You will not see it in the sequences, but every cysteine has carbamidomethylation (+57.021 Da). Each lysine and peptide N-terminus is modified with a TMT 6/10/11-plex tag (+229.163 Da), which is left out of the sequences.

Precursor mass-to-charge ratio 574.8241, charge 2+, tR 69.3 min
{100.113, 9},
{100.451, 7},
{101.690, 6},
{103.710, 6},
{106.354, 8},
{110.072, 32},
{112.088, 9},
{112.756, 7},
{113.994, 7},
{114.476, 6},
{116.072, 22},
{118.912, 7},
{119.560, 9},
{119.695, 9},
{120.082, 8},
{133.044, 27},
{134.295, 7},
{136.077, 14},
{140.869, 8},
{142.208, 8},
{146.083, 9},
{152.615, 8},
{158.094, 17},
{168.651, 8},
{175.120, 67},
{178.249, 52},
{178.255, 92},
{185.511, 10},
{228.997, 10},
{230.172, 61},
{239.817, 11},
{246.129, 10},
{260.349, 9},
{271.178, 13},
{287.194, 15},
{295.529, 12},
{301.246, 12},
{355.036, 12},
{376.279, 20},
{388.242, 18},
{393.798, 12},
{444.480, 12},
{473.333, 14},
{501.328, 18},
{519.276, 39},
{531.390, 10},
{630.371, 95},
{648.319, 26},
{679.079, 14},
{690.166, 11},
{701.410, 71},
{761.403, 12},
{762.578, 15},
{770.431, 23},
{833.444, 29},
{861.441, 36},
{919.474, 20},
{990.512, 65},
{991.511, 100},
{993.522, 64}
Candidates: {"GTLEACLR": 0.99}
Modifications: only the fixed ones
Mass error: +9.9 ppm
Matched intensity: 42%
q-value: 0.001
From protein: Glycosyl transferase family 2 (Dhaf_4474, B8FWH8)
Residues: 98-105
Measured neutral mass: 1147.634 Da
Fragment ions: 175.120 y1, 519.276 y4, 648.319 y5, 761.403 y6, 287.194 b1, 388.242 b2, 501.328 b3, 630.371 b4, 701.410 b5, 861.441 b6, 158.094 y1-NH3, 271.178 y2-NH3, 473.333 a3, 833.444 a6, 112.088 immonium R-NH3, 133.044 immonium C(cam), 230.172 intact tag

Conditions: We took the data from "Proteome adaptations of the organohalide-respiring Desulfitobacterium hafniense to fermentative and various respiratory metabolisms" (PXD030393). Species sampled: Desulfitobacterium hafniense DCB-2. Recorded for this sample: strain: DCB-2; material: cells; extract: OFF-Gel peptide fraction; fraction: 08. Protein cleavage by trypsin. The spectra come from Orbitrap Fusion Lumos, and fragmentation was by HCD.